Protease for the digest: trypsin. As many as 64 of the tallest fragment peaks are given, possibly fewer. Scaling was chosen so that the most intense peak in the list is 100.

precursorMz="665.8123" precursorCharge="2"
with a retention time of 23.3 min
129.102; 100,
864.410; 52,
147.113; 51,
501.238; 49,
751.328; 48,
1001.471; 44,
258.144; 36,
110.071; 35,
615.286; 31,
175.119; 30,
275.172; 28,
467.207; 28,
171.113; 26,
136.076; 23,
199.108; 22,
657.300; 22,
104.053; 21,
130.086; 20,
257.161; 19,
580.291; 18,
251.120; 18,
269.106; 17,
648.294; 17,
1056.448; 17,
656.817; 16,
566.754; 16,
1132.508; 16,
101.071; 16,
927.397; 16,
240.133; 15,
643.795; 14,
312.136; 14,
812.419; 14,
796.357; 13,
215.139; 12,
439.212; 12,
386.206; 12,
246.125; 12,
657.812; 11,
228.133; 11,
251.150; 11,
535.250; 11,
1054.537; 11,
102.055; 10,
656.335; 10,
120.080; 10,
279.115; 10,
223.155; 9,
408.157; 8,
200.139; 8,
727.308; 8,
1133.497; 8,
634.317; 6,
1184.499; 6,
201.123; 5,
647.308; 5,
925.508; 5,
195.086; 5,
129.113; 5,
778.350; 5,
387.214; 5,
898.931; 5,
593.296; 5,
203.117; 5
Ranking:
1. TPMHISEMEQK, 99%
Modifications: none | Mass error: +3.3 ppm | Matched intensity: 73% | Observed mass: 1329.610 Da
Fragment annotation:
  101.07 Imm-Q
  102.06 Imm-E
  104.05 Imm-M
  110.07 Imm-H
  129.10 y1-18
  130.09 y1-17
  147.11 y1
  171.11 a2
  199.11 b2
  201.12 internal-IS
  223.16 internal-HI-28
  251.15 internal-HI
  257.16 y2-18
  258.14 y2-17
  269.11 internal-MH
  275.17 y2
  312.14 b3-18
  386.21 y3-18
  439.21 a4
  467.21 b4
  501.24 y8^2
  535.25 y4
  566.75 y9^2
  580.29 b5
  615.29 y10^2
  657.30 precursor-17^2
  751.33 y6
  778.35 b7-18
  796.36 b7
  864.41 y7
  927.40 b8
  1001.47 y8
  1056.45 b9
  1132.51 y9
  1184.50 b10